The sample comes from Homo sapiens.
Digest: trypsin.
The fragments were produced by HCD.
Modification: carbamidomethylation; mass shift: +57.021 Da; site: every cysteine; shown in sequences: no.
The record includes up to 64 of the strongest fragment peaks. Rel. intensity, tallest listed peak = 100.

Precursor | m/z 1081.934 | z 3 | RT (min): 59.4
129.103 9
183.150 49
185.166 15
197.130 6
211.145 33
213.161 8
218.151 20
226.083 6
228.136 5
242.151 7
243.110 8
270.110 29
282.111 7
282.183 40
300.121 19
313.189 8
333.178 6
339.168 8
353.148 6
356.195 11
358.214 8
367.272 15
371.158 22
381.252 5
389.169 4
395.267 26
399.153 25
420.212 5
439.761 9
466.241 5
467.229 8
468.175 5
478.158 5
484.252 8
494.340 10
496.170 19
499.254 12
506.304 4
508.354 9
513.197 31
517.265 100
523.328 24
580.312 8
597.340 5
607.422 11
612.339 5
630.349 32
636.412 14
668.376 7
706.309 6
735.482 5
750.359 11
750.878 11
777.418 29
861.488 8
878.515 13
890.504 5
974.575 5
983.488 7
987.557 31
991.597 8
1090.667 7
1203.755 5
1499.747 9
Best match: NLANKIVPIAIQLN(+0.98)QIPGDENPIFLPSDAK
ID confidence: very weak
Not ruled out: NLANKIVPIAIQLNQIPGDENPIFLPSDAK selected as M+1 - very weak; NLAN(+0.98)KIVPIAIQLNQIPGDENPIFLPSDAK - very weak; NLANKIVPIAIQLNQ(+0.98)IPGDENPIFLPSDAK - very weak
Annotated peaks (best match):
129.103 9 y1-H2O
183.150 49 unknown
185.166 15 unknown
197.130 6 unknown
211.145 33 unknown
213.161 8 unknown
218.151 20 y2
226.083 6 unknown
228.136 5 b2
242.151 7 unknown
243.110 8 unknown
270.110 29 PGD internal
282.111 7 PSD-H2O internal
282.183 40 PIA internal
300.121 19 PSD internal
313.189 8 AIQ internal
333.178 6 y3
339.168 8 unknown
353.148 6 unknown
356.195 11 unknown
358.214 8 PIF internal
367.272 15 unknown
371.158 22 PSDA internal
381.252 5 VPIA internal
389.169 4 unknown
395.267 26 PIAI internal
399.153 25 PGDE internal
420.212 5 y4
439.761 9 unknown
466.241 5 unknown
467.229 8 unknown
468.175 5 unknown
478.158 5 unknown
484.252 8 unknown
494.340 10 unknown
496.170 19 unknown
499.254 12 y5-H2O
506.304 4 unknown
508.354 9 unknown
513.197 31 PGDEN internal
517.265 100 y5
523.328 24 PIAIQ internal
580.312 8 unknown
597.340 5 unknown
607.422 11 unknown
612.339 5 y6-H2O
630.349 32 y6
636.412 14 PIAIQL internal
668.376 7 unknown
706.309 6 unknown
735.482 5 unknown
750.359 11 unknown
750.878 11 unknown
777.418 29 y7
861.488 8 unknown
878.515 13 unknown
890.504 5 y8
974.575 5 unknown
983.488 7 unknown
987.557 31 y9
991.597 8 unknown
1090.667 7 unknown
1203.755 5 unknown
1499.747 9 y14